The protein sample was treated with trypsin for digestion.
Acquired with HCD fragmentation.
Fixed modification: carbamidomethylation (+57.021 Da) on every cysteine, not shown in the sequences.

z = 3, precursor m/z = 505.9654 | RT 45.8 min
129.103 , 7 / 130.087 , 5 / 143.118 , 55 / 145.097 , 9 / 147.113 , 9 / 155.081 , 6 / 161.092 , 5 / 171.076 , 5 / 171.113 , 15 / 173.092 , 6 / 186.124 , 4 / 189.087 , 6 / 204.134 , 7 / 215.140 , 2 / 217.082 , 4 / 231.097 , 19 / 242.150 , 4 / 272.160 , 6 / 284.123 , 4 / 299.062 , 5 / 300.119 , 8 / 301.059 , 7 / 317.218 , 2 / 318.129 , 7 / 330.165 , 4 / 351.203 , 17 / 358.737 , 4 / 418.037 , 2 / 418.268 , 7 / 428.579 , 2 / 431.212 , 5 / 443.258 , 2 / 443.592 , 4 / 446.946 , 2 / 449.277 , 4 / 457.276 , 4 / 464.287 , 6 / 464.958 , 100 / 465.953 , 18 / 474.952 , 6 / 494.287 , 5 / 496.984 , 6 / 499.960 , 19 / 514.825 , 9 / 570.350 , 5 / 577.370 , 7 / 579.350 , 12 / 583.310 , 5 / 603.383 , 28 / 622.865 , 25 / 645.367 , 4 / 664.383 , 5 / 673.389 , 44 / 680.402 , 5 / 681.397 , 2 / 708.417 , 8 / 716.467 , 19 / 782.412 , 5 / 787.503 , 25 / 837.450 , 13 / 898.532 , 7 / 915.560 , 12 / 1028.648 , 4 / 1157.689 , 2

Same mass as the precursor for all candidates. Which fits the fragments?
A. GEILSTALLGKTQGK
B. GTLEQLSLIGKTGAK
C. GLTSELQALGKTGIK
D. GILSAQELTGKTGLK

Which one? C, GLTSELQALGKTGIK. Count of matched b and y ions: 4 for A, 4 for B, 16 for C and 6 for D.

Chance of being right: 0.98
Interpreted peaks:
* 147.11 = y(1)
* 317.22 = y(3)
* 418.27 = y(4)
* 603.38 = y(6)
* 716.47 = y(7)
* 358.74 = y(7)++
* 787.50 = y(8)
* 915.56 = y(9)
* 1028.65 = y(10)
* 514.83 = y(10)++
* 1157.69 = y(11)
* 579.35 = y(11)++
* 622.87 = y(12)++
* 673.39 = y(13)++
* 171.11 = b(2)
* 272.16 = b(3)
* 129.10 = y(1)-H2O
* 130.09 = y(1)-NH3
* 898.53 = y(9)-NH3
* 449.28 = y(9)-H2O++
* 664.38 = y(13)-H2O++
* 583.31 = b(6)-H2O
* 782.41 = b(8)-H2O
* 143.12 = a(2)
* 499.96 = precursor-H2O+++
* 161.09 = internal TS-CO
* 171.08 = internal TS-H2O
* 186.12 = internal GK
* 189.09 = internal TS
* 215.14 = internal LT
* 217.08 = internal SE
* 242.15 = internal LQ
* 300.12 = internal TSE-H2O
* 318.13 = internal TSE
* 330.17 = internal SEL
* 431.21 = internal LTSE